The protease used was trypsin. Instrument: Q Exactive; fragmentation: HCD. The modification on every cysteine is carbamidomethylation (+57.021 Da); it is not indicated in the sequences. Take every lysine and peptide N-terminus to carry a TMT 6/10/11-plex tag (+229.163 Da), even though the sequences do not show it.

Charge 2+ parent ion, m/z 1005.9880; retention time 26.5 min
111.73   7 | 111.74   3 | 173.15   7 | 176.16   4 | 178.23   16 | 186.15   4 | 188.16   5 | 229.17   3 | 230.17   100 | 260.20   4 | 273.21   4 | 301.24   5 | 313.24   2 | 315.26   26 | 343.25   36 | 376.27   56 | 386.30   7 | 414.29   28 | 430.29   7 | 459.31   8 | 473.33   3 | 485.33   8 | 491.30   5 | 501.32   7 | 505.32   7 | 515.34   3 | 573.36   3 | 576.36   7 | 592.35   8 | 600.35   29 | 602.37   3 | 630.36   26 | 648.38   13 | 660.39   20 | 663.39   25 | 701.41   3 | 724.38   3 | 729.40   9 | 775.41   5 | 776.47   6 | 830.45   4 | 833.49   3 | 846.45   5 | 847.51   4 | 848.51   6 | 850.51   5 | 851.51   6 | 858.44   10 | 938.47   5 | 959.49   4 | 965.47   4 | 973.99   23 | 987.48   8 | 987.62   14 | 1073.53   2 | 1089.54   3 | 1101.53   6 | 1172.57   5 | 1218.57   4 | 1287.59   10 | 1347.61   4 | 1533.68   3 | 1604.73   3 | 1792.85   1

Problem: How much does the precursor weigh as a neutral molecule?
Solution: Neutral mass: 2009.961 Da; formula: (m/z − 1.00728) × 2.

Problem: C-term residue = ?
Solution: Lysine, written K.

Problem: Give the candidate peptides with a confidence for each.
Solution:
- LAADEEENADSNM(ox)K	99%

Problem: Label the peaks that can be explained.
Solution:
cleaved tag	230.17
y1	376.27
b1	343.25
b4	600.35
b2	414.29
a1	315.26
precursor-CH4SO^2	973.99
y4-CH4SO	660.39
b6	858.44
b10	1287.59
b5	729.40
y2-CH4SO	459.31
b7	987.48
b3	485.33
a2	386.30
b8	1101.53
y6-CH4SO	846.45
b9	1172.57
y5-CH4SO	775.41
a7	959.49
a6	830.45
y9-CH4SO	1218.57
y10-CH4SO	1347.61
y3-CH4SO	573.36
y4	724.38
y13-CH4SO	1604.73
y8-CH4SO	1089.54
y12-CH4SO	1533.68
a5	701.41
a8	1073.53

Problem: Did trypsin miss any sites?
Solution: None.

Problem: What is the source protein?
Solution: Transferrin receptor protein 1 (Tfrc, Q99376), residues 40 to 53.

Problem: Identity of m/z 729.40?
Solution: m/z 729.40: b5, the first 5 residues (LAADE), charge 1+.

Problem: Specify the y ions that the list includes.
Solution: y1 and y4.